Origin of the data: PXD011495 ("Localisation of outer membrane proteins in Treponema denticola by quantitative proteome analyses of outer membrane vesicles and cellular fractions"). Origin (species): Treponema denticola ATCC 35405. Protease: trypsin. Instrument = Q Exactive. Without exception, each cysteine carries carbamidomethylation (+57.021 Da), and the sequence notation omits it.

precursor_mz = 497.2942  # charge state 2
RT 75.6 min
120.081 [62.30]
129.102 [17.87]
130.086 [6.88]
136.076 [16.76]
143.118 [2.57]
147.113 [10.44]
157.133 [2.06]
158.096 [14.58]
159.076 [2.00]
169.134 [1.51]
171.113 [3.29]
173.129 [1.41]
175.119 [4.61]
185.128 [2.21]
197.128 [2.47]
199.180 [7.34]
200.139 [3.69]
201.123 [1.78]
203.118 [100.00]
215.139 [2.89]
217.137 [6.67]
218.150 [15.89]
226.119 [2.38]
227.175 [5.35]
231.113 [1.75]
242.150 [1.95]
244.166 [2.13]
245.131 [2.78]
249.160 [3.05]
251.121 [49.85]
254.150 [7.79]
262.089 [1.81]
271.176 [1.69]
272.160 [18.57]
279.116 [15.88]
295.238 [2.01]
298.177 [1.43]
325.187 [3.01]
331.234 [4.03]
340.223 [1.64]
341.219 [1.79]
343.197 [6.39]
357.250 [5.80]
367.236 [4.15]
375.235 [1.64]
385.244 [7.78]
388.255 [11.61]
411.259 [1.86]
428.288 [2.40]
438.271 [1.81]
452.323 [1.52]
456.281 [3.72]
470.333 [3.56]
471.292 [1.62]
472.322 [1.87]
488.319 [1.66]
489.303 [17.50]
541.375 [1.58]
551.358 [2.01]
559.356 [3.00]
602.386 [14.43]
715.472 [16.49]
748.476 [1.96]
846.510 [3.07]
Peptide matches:
1. FMLLTGLAK (99%)
Formula: C47H80N10O11S | Share of listed intensity explained: 63% | Cleavages seen: 8 of 8 | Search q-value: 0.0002 | Neutral mass: 992.574 Da
Peak annotations: F immonium = 120.081 | y1-H2O = 129.102 | y1-NH3 = 130.086 | internal GL-CO = 143.118 | y1 = 147.113 | internal LA-CO = 157.133 | internal TG = 159.076 | internal GL = 171.113 | internal LA = 185.128 | internal LT-H2O = 197.128 | internal LL-CO = 199.180 | y2-H2O = 200.139 | y2-NH3 = 201.123 | internal LT = 215.139 | internal ML-CO = 217.137 | y2 = 218.150 | internal LL = 227.175 | internal GLA = 242.150 | internal ML = 245.131 | a2 = 251.121 | internal LTG-H2O = 254.150 | internal LTG = 272.160 | b2 = 279.116 | y3 = 331.234 | internal TGLA = 343.197 | internal LLTG = 385.244 | y4 = 388.255 | y5-H2O = 471.292 | y5 = 489.303 | y6 = 602.386 | y7 = 715.472 | y8 = 846.510